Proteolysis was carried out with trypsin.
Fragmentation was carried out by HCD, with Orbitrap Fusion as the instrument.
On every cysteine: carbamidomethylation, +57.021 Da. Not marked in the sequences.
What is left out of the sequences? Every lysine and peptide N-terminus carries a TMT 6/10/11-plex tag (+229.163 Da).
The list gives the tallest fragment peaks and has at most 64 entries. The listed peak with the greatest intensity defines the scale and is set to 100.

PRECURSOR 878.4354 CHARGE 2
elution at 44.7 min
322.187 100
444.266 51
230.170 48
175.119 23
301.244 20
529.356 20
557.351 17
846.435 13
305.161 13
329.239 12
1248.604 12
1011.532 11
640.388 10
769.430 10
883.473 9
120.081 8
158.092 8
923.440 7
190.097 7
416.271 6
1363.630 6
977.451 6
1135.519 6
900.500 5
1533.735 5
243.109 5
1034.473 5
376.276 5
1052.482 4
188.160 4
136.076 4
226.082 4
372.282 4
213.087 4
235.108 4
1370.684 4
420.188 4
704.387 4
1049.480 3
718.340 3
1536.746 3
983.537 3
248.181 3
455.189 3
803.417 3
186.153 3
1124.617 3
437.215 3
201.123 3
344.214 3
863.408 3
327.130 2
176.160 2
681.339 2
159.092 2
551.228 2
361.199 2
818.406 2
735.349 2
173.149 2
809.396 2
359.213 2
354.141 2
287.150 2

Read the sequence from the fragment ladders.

With a charge of 2+, the precursor at m/z 878.4354 amounts to 1754.856 Da as a neutral molecule.

From the C-terminus, the y series, with water plus one proton (19.018) as its origin:
y1 175.119: +156.101 = R
y2 322.187: +147.068 = F
y3 437.215: +115.028 = D
y5 681.339: +244.124 = perhaps F + P, or L/I + M (order unknown)
y6 809.396: +128.057 = Q
y7 923.440: +114.044 = N
y8 1052.482: +129.042 = E
End of the y ladder to MH+: 703.38 = unidentified residues

b ladder (N-terminus first), start = proton (1.007):
b1 329.239: +328.232 = V with the terminal +229.16
b2 444.266: +115.027 = D
b3 557.351: +113.085 = L/I
b4 704.387: +147.036 = M(+15.99)

Combined: VDLM(ox)ENQ[244.124 Da]DFR. These steps give only the mass of each gap. Each L may be isoleucine.

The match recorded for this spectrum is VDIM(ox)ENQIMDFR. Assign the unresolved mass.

IM accounts for the 244.124 gap (calc. 244.125).
Calculated mass 1754.853 Da; observed 1754.856 Da.

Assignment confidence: confident, 99%
Peak labels: 322.187 y2; 444.266 b2; 230.170 tag ion; 175.119 y1; 301.244 a1; 529.356 a3; 557.351 b3; 846.435 prec-CH4SO(2+); 305.161 y2-NH3; 329.239 b1; 1248.604 y10-CH4SO; 1011.532 b7-CH4SO; 640.388 b4-CH4SO; 769.430 b5-CH4SO; 883.473 b6-CH4SO; 120.081 imm(F); 158.092 y1-NH3; 923.440 y7; 416.271 a2; 1363.630 y11-CH4SO; 1135.519 y9-CH4SO; 243.109 internal-NQ; 1034.473 y8-H2O; 1052.482 y8; 1370.684 b10-CH4SO; 420.188 y3-NH3; 704.387 b4; 1124.617 b8-CH4SO; 437.215 y3; 681.339 y5; 551.228 y4-NH3; 809.396 y6